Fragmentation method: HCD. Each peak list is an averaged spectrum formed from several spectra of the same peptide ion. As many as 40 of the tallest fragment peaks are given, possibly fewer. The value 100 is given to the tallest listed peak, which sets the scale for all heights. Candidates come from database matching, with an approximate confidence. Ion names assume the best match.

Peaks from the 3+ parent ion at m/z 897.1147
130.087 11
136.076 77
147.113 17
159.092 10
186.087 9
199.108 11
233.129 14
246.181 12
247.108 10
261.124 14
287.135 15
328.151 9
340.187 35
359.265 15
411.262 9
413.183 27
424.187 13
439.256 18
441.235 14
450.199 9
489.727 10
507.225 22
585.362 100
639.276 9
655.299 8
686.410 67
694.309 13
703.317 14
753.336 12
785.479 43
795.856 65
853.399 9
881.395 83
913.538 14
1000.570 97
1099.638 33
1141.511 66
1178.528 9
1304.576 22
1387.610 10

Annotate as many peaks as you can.
- y1, 147.11
- y2, 246.18
- y3, 359.27
- y5, 585.36
- y6, 686.41
- y7, 785.48
- y8, 913.54
- y9, 1000.57
- y10, 1099.64
- b3, 413.18
- b6, 753.34
- b8, 881.40
- b10, 1141.51
- b11, 1304.58
- y1-NH3, 130.09
- b12-H2O, 1387.61
- a8, 853.40
- NA internal, 186.09
- TP internal, 199.11
- PY-CO internal, 233.13
- PY internal, 261.12
- TNA internal, 287.14
- TPE internal, 328.15
- PEL internal, 340.19
- PYY internal, 424.19
- PELV internal, 439.26
- TPEL internal, 441.24
- YTNA internal, 450.20
- PYYTN internal, 639.28
- imm. Y, 136.08
- imm. W, 159.09

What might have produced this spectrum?
WPEPGWGAPYYTNAVSQVTPELVK
Estimated probability: 0.95
Other contenders: none found